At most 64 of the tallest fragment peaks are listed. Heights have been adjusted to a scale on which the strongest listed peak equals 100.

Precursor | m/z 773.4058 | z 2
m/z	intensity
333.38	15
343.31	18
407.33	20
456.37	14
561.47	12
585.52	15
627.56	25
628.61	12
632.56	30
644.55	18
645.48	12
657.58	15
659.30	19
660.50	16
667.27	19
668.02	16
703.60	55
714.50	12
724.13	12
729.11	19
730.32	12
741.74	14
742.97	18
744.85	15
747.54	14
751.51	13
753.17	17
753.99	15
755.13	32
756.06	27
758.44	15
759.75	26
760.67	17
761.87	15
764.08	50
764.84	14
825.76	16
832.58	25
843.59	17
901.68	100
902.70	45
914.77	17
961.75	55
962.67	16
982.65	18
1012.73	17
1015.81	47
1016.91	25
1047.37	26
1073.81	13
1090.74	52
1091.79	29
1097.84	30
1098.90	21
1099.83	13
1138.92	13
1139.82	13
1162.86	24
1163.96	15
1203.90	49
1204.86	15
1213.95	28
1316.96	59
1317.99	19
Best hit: TQLLEEEASLVDAK
Certainty: 0.99
Could also be: nothing close
Modifications: none; Residues whose order the peaks leave open: T1-Q2, S9-V11, D12-K14
Annotated peaks:
333.38 → y3
343.31 → b3
456.37 → b4
585.52 → b5
632.56 → y6
659.30 → y12^2
703.60 → y7
714.50 → b6
764.08 → p-18^2
825.76 → b7-18
832.58 → y8
843.59 → b7
914.77 → b8
961.75 → y9
962.67 → y9 iso1
1090.74 → y10
1091.79 → y10 iso1
1097.84 → b10-17
1098.90 → b10-17 iso1
1203.90 → y11
1204.86 → y11 iso1
1213.95 → b11
1316.96 → y12
1317.99 → y12 iso1

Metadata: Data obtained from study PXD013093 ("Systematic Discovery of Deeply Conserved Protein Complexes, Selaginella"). Sample origin: Selaginella moellendorffii. Sample details: run type: fraction series; material: green tissue; extract: native protein extract, size exclusion chromatography; fraction: SEC fraction 03. The digest was prepared with trypsin. Spectrometer: Orbitrap Fusion Lumos. Fragment tolerance: 0.5 m/z.